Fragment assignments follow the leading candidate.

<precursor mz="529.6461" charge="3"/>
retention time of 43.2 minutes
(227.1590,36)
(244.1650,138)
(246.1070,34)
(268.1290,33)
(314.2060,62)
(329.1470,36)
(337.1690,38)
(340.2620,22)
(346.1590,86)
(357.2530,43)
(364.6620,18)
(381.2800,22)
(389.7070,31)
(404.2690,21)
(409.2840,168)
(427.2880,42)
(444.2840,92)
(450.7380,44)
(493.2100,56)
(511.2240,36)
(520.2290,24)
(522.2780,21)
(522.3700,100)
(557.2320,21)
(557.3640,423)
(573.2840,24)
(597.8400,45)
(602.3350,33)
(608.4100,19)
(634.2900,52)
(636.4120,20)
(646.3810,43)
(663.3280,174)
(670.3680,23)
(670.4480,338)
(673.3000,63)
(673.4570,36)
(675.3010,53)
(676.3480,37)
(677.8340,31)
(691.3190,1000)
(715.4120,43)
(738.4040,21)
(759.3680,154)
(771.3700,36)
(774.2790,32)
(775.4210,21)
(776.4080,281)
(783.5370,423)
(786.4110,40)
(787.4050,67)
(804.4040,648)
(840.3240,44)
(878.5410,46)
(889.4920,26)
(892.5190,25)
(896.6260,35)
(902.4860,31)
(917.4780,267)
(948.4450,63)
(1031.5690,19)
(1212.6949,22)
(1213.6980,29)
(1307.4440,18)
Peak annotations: 244.1650: y2; 357.2530: y3; 444.2840: y4; 557.3640: y5; 670.4480: y6; 783.5370: y7; 896.6260: y8; 634.2900: b5; 691.3190: b6; 346.1590: b6²⁺; 804.4040: b7; 917.4780: b8; 673.3000: b6-H2O; 450.7380: b8-NH3²⁺; 1212.6949: b11-H2O; 776.4080: a7; 889.4920: a8; 314.2060: internal LLS; 340.2620: internal ILL; 1213.6980: b11-H2O+i
Peptide: ARYENGILLLSIPK
Assignment confidence: confident, 99%
Also possible: none in contention
Mods: none; Monoisotopic mass: 1585.9192 Da; Bond coverage: 8 of 13; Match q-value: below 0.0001; Source protein: Heat shock protein Hsp20 (Fjoh_4413, A5FBJ9); Position in protein: 122-135; Taxon: Flavobacterium johnsoniae; Observed mass: 1585.916 Da; Residues whose order the peaks leave open: A1-N5, P13-K14

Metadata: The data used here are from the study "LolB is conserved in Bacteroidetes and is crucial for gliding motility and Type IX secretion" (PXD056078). Taxon: Flavobacterium johnsoniae. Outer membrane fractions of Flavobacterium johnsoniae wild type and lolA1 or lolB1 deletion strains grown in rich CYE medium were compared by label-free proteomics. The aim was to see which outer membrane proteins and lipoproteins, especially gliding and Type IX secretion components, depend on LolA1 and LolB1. Protein digestion was performed with trypsin. Tandem mass spectra were obtained on timsTOF Pro.